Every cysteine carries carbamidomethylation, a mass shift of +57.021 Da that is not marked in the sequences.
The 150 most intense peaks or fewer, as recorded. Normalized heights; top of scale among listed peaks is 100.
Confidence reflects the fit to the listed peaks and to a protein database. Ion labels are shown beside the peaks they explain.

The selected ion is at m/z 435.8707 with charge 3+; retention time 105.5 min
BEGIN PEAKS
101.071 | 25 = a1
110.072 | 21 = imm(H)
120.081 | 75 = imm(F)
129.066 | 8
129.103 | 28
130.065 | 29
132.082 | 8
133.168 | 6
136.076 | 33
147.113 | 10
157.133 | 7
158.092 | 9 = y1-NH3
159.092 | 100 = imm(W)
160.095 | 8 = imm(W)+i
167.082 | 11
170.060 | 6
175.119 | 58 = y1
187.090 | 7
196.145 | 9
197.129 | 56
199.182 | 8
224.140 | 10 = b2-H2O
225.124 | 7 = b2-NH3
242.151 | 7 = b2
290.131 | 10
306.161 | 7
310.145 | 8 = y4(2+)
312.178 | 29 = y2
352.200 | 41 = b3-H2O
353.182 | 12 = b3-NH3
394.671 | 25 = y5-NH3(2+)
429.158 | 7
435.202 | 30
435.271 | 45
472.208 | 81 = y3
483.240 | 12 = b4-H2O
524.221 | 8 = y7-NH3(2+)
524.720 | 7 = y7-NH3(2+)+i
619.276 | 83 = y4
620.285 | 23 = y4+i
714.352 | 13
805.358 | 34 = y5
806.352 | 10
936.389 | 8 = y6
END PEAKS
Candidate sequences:
1) QLQMWFCHR (high)
Formula: C58H84N18O13S2; Monoisotopic mass: 1304.5907 Da; Precursor error: -0.3 ppm; Share of listed intensity explained: 66%; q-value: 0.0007; Measured neutral mass: 1304.590 Da; Stretches of unproven order: Q1-L2

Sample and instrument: Peptides were produced with trypsin as the protease. Spectrometer: Q Exactive.